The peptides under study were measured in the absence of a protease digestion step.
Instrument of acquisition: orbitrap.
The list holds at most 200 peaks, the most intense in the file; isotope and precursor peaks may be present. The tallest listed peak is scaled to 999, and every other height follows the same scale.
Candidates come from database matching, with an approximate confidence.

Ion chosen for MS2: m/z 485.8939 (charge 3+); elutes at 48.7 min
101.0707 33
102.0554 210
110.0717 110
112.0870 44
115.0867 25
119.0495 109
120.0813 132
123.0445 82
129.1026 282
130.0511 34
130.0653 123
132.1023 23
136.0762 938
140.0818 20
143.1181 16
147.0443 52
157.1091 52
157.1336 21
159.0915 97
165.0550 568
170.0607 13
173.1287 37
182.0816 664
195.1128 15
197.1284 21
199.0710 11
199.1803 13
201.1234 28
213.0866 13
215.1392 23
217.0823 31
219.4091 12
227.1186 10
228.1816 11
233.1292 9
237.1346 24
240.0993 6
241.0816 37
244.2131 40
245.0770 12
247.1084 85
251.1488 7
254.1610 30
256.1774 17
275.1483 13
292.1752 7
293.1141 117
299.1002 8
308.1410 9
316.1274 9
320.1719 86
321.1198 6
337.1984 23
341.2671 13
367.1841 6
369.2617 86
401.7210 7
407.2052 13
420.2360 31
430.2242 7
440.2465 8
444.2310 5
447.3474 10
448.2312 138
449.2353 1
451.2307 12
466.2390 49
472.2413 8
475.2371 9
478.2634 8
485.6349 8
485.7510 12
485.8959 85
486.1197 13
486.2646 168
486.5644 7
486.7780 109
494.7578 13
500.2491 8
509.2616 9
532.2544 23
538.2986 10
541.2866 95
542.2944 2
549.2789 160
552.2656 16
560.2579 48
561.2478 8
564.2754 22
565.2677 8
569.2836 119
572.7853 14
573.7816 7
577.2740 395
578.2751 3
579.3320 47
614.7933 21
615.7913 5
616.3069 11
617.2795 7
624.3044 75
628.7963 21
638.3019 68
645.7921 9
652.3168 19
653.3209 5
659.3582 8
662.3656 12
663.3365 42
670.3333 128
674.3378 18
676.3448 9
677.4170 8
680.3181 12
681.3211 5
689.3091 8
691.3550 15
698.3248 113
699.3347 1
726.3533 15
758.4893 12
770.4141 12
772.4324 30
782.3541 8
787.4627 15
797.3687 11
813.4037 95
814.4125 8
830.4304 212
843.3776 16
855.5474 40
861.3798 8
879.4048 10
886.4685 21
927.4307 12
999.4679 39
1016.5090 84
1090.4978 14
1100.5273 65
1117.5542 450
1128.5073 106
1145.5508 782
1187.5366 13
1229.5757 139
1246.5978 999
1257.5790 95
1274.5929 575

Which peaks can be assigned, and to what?
101.07 -> imm Q; 102.06 -> imm E; 112.09 -> imm R-NH3; 136.08 -> imm Y; 159.09 -> imm W; 182.08 -> y(1); 254.16 -> int PR; 292.18 -> a(2); 293.11 -> y(2)-H2O; 316.13 -> int WE; 320.17 -> b(2); 407.21 -> b(6)-NH3++; 420.24 -> a(3); 430.22 -> b(3)-H2O; 448.23 -> b(3); 449.24 -> b(3) 13C; 485.90 -> p+++; 500.25 -> b(7)-NH3++; 549.28 -> a(4); 564.28 -> b(8)-H2O++; 569.28 -> int EPRW; 577.27 -> b(4); 578.28 -> b(4) 13C; 628.80 -> b(9)-H2O++; 698.32 -> int PRWEE; 699.33 -> int PRWEE 13C; 782.35 -> y(5); 813.40 -> b(6)-NH3; 814.41 -> b(6)-NH3 13C; 830.43 -> b(6); 879.40 -> y(6); 1016.51 -> b(7); 1117.55 -> a(8); 1145.55 -> b(8); 1246.60 -> a(9); 1274.59 -> b(9)

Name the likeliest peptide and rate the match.
RYQEPRWEEY (99%)